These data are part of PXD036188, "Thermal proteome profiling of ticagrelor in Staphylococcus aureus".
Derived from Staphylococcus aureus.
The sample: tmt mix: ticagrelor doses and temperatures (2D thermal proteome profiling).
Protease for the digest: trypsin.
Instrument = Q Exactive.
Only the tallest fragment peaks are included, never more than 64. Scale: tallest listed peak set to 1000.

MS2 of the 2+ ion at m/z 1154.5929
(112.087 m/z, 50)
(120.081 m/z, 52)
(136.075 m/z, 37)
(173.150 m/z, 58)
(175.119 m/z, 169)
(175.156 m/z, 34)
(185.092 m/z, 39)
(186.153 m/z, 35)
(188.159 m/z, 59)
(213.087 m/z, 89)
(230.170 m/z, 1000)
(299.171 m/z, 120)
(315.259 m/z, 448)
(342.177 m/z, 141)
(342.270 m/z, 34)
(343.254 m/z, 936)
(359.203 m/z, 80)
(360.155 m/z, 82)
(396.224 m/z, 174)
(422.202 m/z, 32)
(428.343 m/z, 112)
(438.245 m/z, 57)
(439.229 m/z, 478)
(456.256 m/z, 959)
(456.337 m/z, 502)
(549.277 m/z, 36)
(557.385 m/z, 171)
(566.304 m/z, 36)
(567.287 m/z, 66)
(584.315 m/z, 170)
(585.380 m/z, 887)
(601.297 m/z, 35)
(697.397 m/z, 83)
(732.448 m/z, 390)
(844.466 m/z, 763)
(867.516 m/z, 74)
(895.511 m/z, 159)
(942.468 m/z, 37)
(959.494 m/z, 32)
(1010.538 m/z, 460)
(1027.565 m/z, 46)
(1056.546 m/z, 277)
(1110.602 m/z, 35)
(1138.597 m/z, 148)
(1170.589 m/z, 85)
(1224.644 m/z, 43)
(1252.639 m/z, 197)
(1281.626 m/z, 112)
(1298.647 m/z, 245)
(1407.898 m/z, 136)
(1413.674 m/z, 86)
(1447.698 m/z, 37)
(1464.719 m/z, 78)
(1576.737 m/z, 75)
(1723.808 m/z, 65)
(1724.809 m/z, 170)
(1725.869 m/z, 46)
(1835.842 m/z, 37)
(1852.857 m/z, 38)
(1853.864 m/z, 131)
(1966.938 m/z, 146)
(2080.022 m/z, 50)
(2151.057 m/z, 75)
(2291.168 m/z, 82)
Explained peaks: [(230.17, "cleaved tag"), (456.26, "y4"), (343.25, "b1"), (585.38, "b3"), (844.47, "y7"), (456.34, "b2"), (439.23, "y4-NH3"), (1010.54, "b6"), (315.26, "a1"), (732.45, "b4"), (1056.55, "y9"), (1298.65, "y11"), (1252.64, "b8"), (557.39, "a3"), (584.32, "y5"), (175.12, "y1"), (895.51, "b5"), (1138.60, "b7"), (342.18, "y3-NH3"), (428.34, "a2"), (1281.63, "y11-NH3"), (213.09, "internal PD"), (1413.67, "y12"), (1170.59, "y10"), (697.40, "y6"), (360.16, "internal PDF"), (359.20, "y3"), (1464.72, "b10"), (1576.74, "y13"), (867.52, "a5"), (567.29, "y5-NH3"), (1723.81, "y14"), (438.25, "y4-H2O"), (120.08, "F immonium"), (112.09, "R-NH3 immonium"), (1224.64, "a8"), (185.09, "internal PS"), (1852.86, "y15"), (942.47, "y8-NH3"), (136.08, "Y immonium"), (1447.70, "b10-NH3"), (566.30, "y5-H2O"), (1110.60, "a7"), (601.30, "internal PDFIQ"), (959.49, "y8")]
Call: [TMT6plex]-LLEFYDQNPDFIQPPSR
P(correct): 99%
Calculated monoisotopic mass: 2307.1738 Da | Intensity explained: 87% | Organism: Staphylococcus aureus | Order not shown by the fragments: P15-S16